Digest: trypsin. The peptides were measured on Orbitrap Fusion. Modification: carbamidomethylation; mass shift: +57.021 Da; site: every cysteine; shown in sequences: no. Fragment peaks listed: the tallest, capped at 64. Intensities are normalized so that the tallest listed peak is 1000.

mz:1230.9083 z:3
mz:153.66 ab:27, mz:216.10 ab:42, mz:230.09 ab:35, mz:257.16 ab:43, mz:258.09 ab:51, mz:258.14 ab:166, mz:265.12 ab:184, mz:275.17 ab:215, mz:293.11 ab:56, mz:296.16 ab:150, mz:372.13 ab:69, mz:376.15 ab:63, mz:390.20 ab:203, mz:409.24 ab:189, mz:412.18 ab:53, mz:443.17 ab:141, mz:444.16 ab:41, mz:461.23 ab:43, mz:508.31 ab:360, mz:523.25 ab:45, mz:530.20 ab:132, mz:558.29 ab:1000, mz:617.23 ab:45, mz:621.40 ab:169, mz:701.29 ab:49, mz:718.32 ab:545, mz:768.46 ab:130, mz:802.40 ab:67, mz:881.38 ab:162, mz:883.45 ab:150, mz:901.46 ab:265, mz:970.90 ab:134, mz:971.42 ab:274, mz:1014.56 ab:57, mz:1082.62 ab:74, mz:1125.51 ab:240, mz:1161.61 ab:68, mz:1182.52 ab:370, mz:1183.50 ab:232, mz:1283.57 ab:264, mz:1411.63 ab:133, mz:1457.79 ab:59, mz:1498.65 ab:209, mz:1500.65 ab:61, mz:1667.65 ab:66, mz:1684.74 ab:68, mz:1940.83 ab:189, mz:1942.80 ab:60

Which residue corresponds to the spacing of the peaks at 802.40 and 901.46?
The gap comes to 99.06. The residue that fits is valine (V), residue mass 99.07.

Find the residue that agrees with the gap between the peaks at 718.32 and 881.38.
Gap: 163.06 | Match: tyrosine (Y) | Residue mass: 163.06

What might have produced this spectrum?
  EYTPPTLVLFSQVTSSPCGGASGATGPFYCPADQK, 99%

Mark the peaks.
558.29 y5 | 718.32 y6 | 1182.52 y10 | 508.31 internal PPTLV | 901.46 b8 | 1283.57 y11 | 1125.51 y9 | 275.17 y2 | 1498.65 y14 | 390.20 y3 | 409.24 internal PPTL | 1940.83 y19 | 265.12 a2 | 621.40 internal PPTLVL | 258.14 y2-NH3 | 881.38 y7 | 883.45 b8-H2O | 296.16 internal TPP | 443.17 internal PCGGA | 970.90 y19++ | 1411.63 y13 | 530.20 internal PCGGAS | 372.13 internal PCGG | 1161.61 b10 | 802.40 b7 | 376.15 b3-H2O | 1457.79 b13-H2O | 1014.56 b9 | 293.11 b2 | 412.18 internal PADQ | 258.09 internal PC | 701.29 y6-NH3 | 257.16 y2-H2O | 461.23 y4 | 216.10 internal SQ | 444.16 internal CPAD | 230.09 internal PC-CO

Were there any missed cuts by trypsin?
None were missed.